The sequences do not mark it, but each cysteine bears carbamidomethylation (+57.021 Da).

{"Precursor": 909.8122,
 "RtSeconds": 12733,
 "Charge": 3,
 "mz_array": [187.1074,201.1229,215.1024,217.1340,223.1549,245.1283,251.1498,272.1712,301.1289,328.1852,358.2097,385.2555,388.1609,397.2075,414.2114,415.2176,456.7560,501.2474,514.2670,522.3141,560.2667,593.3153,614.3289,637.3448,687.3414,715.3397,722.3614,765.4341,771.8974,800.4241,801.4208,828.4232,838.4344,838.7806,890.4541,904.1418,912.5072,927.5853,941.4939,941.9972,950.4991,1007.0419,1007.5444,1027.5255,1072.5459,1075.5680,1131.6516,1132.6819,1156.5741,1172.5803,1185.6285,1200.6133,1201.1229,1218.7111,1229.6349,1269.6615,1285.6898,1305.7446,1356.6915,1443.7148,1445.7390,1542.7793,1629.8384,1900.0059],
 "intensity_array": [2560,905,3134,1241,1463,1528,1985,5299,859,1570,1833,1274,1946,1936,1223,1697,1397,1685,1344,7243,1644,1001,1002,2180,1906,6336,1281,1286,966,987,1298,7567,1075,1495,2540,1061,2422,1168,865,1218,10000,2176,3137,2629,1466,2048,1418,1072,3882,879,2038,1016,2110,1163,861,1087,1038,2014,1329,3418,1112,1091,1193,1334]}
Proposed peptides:
#1 DVLSYHIPFLVSSIEDFKDHIPR (confidence 99%)
Precursor error: +2.9 ppm
Backbone bonds with an ion: 19 of 22
Protein: Nck-associated protein 1 (NCKAP1, Q9Y2A7)
Position in protein: 926-948
Species: Homo sapiens
Stretches of unproven order: D1-V2, P8-F9, P22-R23
Fragment annotation: 950.4991 [y16²⁺]; 828.4232 [b7]; 522.3141 [y4]; 715.3397 [b6]; 272.1712 [y2]; 1156.5741 [y9]; 1443.7148 [y12]; 1007.5444 [y17²⁺ M+1]; 215.1024 [b2]; 1027.5255 [y8]; 187.1074 [a2]; 912.5072 [y7]; 637.3448 [y5]; 1007.0419 [y17²⁺]; 1201.1229 [y20²⁺ M+1]; 1075.5680 [y18²⁺]; 1185.6285 [b10]; 251.1498 [int HI]; 388.1609 [int SYH]; 397.2075 [b4-H2O]; 687.3414 [a6]; 358.2097 [int IPF]; 415.2176 [b4]; 501.2474 [int LSYH]; 560.2667 [b5-H2O]; 328.1852 [b3]; 245.1283 [int PF]; 1072.5459 [b9]; 223.1549 [int HI-CO]; 456.7560 [y7²⁺]; 514.2670 [y8²⁺]; 1900.0059 [y16]; 1356.6915 [y11]; 765.4341 [y6]; 722.3614 [y12²⁺]; 385.2555 [y3]; 217.1340 [int PF-CO]; 414.2114 [int YHI]; 941.9972 [y16-NH3²⁺]; 1542.7793 [y13]; 1269.6615 [y10]; 904.1418 [p-NH3³⁺]; 1200.6133 [y20²⁺]; 593.3153 [b10²⁺]; 800.4241 [a7]; 771.8974 [y13²⁺]; 201.1229 [int LS]; 941.4939 [y16-H2O²⁺]; 301.1289 [int YH]

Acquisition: The sample was prepared from Homo sapiens. Allele-specific transcription factor binding at colorectal cancer risk SNPs was mapped by DNA pulldown of nuclear extracts from colorectal cancer cell lines with reference or alternate allele oligonucleotides, followed by quantitative proteomics. The design compares the two alleles of each SNP, with rs1800734 studied in most depth across three cell lines. Sample conditions: strain: LoVo. The protease here was trypsin. Fragmentation method: HCD.